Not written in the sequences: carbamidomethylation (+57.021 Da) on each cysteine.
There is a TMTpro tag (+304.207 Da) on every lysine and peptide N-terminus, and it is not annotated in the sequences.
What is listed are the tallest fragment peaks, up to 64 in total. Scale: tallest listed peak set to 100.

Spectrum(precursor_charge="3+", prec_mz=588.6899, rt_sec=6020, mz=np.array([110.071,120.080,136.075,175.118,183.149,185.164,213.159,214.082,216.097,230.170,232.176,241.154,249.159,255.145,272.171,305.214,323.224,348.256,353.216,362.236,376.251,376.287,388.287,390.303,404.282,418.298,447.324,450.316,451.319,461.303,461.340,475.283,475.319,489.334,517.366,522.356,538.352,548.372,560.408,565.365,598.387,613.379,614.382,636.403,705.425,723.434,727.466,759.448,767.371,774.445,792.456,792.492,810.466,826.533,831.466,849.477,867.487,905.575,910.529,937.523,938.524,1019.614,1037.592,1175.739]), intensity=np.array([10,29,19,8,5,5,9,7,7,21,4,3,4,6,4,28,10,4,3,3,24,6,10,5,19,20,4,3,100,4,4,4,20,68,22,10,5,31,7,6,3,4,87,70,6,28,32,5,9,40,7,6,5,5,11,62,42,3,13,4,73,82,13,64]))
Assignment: ALFSSGAVLYK, very high, 99%
Modifications: only the fixed ones; Precursor error: +0.0 ppm; Explained intensity: 60%; From protein: Squalene monooxygenase (Sqle, P52019); Protein positions: 544-554; Observed mass: 1763.048 Da
Ions assigned: 451.319 -> y1 | 614.382 -> y2 | 938.524 -> b7 | 636.403 -> b3 | 489.334 -> b2 | 849.477 -> b6-H2O | 867.487 -> b6 | 727.466 -> y3 | 120.080 -> immonium F | 305.214 -> cleaved tag | 723.434 -> b4 | 376.251 -> b1 | 136.075 -> immonium Y | 910.529 -> a7 | 1037.592 -> b8 | 213.159 -> internal VL | 216.097 -> internal SGA | 792.456 -> b5-H2O | 705.425 -> b4-H2O | 826.533 -> y4 | 810.466 -> b5 | 185.164 -> internal VL-CO | 348.256 -> a1 | 461.340 -> a2

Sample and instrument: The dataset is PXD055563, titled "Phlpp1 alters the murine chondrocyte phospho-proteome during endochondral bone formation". The biological source of the sample is Mus musculus. The protease used was trypsin. Note that the instrument was Orbitrap Fusion Lumos.